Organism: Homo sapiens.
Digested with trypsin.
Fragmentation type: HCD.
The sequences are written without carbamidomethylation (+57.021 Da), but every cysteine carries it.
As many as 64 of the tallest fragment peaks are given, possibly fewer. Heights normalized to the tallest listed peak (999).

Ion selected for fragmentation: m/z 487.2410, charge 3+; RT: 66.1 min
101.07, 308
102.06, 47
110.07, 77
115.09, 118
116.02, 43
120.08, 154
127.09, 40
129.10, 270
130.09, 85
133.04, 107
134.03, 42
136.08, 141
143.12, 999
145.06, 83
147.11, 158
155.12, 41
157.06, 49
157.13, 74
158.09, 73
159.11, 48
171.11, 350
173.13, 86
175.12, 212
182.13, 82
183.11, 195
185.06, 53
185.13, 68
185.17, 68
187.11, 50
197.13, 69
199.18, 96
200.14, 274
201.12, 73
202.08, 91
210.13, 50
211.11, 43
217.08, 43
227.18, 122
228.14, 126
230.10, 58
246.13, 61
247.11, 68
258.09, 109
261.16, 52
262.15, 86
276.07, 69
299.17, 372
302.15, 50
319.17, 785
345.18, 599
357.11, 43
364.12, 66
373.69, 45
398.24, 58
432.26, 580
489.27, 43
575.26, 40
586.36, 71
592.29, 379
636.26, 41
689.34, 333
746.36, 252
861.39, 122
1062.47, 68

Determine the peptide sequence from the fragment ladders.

The neutral mass of the precursor (m/z 487.2410, 3+) is 1458.701 Da.

Take water plus a proton (19.018) as the start and read the y series from the C-terminus:
y1 175.12: +156.10 = R
y2 262.15: +87.03 = S
y3 319.17: +57.02 = G
y4 432.26: +113.09 = L/I
y5 592.29: +160.03 = C(+57.02)
y6 689.34: +97.05 = P
y7 746.36: +57.02 = G
y8 861.39: +115.03 = a gap consistent with D
y10 1062.47: +201.08 = a gap, perhaps N + S
How far from the last y ion to MH+? 397.24 = an open gap

b ladder as read from the N-terminus, with a proton (1.007) as the base:
b2 171.11: +170.10 = a gap, perhaps A + V, or G + L/I
b3 299.17: +128.06 = Q
b4 398.24: +99.07 = V

From these steps alone: {170.10}QV{201.08}{115.03}GPCLGSR. L stands for leucine or isoleucine, which have the same mass.

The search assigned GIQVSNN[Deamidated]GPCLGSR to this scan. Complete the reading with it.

GI weighs 170.106, for the gap of 170.10.
SN weighs 201.075, for the gap of 201.08.
N[Deamidated] weighs 115.027, for the gap of 115.03.
Whole peptide: calculated 1458.689 Da, measured 1458.701.

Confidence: 98%
Peak assignments:
101.07: immonium Q
133.04: immonium C(cam)
143.12: a2
145.06: internal GS
158.09: y1-NH3
159.11: internal VS-CO
171.11: b2
175.12: y1
187.11: internal VS
200.14: internal QV-CO
202.08: internal SN
228.14: internal QV
230.10: internal PC-CO
258.09: internal PC
262.15: y2
299.17: b3
302.15: y3-NH3
319.17: y3
345.18: y6 2+
373.69: y7 2+
398.24: b4
432.26: y4
575.26: y5-NH3
592.29: y5
689.34: y6
746.36: y7
861.39: y8
1062.47: y10